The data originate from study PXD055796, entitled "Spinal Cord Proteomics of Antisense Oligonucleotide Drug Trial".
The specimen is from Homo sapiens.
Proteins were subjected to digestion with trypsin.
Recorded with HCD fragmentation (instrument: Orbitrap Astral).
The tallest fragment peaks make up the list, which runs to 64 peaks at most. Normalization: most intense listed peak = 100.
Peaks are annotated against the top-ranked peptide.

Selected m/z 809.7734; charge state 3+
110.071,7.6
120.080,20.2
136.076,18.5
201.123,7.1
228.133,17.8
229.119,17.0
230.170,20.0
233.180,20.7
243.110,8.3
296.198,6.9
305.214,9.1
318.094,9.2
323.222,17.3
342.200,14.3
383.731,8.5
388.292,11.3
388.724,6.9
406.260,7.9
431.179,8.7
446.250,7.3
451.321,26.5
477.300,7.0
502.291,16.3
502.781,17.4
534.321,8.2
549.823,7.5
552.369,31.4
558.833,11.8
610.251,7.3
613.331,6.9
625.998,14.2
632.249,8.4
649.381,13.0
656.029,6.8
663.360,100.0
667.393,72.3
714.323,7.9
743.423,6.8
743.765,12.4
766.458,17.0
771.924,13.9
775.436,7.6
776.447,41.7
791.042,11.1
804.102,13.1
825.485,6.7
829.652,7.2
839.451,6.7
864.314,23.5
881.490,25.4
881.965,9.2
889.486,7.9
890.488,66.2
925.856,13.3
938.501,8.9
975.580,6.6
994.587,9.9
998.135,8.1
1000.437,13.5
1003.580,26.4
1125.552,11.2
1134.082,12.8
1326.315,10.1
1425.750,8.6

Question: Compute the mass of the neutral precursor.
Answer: Using (m/z − 1.00728) × 3, the mass is 2426.298 Da.

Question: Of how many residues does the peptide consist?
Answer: Its length is 17 residues.

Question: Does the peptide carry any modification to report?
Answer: Modified: yes (a TMTpro tag on the N-terminus and a TMTpro tag on K17).

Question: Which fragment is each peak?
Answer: y1 +K(tmtpro) = 451.321; y2 +T = 552.369; y3 +D = 667.393; y4 +V = 766.458; y4^2 = 383.731; y5 +D = 881.490; y6 +L = 994.587; b1 +(tmtpro)-T = 406.260; b2 +A = 477.300; b3 +G = 534.321; b4 +E = 663.360; b5 +L = 776.447; b6 +N = 890.488; b7 +L = 1003.580; y3-H2O = 649.381; y14-H2O^2 = 938.501; a7 = 975.580; prec-NH3^3 = 804.102; internal LD-CO = 201.123; internal LN = 228.133; internal LD = 229.119; internal DSD = 318.094; internal LLD = 342.200; internal LDSD = 431.179; tag ion = 305.214

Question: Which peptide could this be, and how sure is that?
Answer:
#1 (tmtpro)-TAGELNLLDSDLDVDTK(tmtpro) (99%)

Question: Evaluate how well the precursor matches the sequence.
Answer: That is an error of -2.2 ppm, since the calculated m/z is 809.7752.

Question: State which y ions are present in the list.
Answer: y1, y2, y3, y4, y5 and y6.